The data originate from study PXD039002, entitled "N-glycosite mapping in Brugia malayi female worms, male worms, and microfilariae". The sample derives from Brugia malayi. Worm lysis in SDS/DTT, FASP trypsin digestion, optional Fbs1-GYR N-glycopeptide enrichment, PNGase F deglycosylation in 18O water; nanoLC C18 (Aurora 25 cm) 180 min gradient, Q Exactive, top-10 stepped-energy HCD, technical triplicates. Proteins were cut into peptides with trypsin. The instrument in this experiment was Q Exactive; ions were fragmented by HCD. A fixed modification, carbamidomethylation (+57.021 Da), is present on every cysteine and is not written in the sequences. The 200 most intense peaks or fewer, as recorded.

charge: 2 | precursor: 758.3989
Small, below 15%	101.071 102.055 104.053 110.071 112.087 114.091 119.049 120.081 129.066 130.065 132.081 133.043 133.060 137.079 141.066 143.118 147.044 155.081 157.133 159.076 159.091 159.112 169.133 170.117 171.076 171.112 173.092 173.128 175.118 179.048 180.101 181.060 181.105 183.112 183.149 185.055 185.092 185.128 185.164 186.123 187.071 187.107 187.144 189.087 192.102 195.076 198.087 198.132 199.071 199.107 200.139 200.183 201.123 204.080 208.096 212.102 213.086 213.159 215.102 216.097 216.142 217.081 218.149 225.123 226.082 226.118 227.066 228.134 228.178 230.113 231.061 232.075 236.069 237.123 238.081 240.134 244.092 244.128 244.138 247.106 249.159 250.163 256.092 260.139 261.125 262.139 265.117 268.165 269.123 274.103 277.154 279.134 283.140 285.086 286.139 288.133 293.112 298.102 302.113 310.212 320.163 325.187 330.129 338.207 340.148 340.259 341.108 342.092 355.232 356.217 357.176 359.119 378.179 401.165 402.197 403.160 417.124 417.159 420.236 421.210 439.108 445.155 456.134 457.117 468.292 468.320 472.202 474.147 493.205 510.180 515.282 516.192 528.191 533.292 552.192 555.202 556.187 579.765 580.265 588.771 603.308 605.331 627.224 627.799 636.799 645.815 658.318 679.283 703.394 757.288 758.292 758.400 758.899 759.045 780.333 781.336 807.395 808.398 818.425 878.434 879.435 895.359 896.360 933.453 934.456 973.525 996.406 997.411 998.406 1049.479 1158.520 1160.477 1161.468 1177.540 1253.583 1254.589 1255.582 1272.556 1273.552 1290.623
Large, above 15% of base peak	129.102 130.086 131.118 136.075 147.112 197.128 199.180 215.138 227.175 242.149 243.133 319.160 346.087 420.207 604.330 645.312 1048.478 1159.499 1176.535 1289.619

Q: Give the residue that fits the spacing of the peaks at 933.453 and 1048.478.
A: Difference 115.025, in line with aspartate (D) (residue mass 115.027).

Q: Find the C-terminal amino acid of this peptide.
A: K, lysine.

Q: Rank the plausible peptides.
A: LILQDDDVAITGDK
Confidence in the match: confident, 99%

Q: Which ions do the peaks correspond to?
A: 101.07 = imm Q, 129.10 = y1-H2O, 130.09 = y1-NH3, 141.07 = internal-TG-H2O, 143.12 = internal-VA-CO, 147.11 = y1, 157.13 = internal-AI-CO, 159.08 = internal-TG, 171.11 = internal-VA, 185.13 = internal-AI, 187.11 = internal-DV-CO, 187.14 = internal-IT-CO, 197.13 = internal-IT-H2O, 198.13 = internal-IT-H2O isotope, 199.18 = a2, 200.18 = a2 isotope, 215.10 = internal-DV, 215.14 = internal-IT, 216.10 = internal-QD-CO, 216.14 = internal-IT isotope, 227.18 = b2, 228.18 = b2 isotope, 231.06 = internal-DD, 242.15 = internal-LQ, 244.09 = internal-QD, 244.13 = y2-H2O, 256.09 = internal-TGD-H2O, 262.14 = y2, 274.10 = internal-TGD, 286.14 = internal-DVA, 319.16 = y3, 320.16 = y3 isotope, 330.13 = internal-DDV, 340.26 = b3, 346.09 = internal-DDD, 355.23 = internal-ILQ, 357.18 = internal-LQD, 359.12 = internal-QDD, 401.17 = internal-DDVA, 402.20 = y4-H2O, 420.21 = y4, 421.21 = y4 isotope, 445.16 = internal-DDDV, 468.32 = b4, 472.20 = internal-LQDD, 474.15 = internal-QDDD, 515.28 = y5-H2O, 533.29 = y5, 579.77 = y11-H2O++, 580.27 = y11-H2O++ isotope, 588.77 = y11++, 604.33 = y6, 605.33 = y6 isotope, 636.80 = y12-NH3++, 645.31 = y12++, 645.82 = y12++ isotope, 703.39 = y7, 758.40 = parent++, 758.90 = parent++ isotope, 818.43 = y8, 933.45 = y9, 934.46 = y9 isotope, 1048.48 = y10, 1049.48 = y10 isotope, 1158.52 = y11-H2O, 1159.50 = y11-NH3, 1176.54 = y11, 1177.54 = y11 isotope, 1289.62 = y12, 1290.62 = y12 isotope

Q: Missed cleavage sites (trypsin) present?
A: Missed sites: 0.

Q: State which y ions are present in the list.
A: y1, y2, y3, y4, y5, y6, y7, y8, y9, y10, y11 and y12.

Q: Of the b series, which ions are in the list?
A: b2, b3 and b4.

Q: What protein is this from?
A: Large ribosomal subunit protein P1 (rpa1, A1BQ61), residues 13 to 26; the same sequence is also encoded elsewhere (other genes: 1).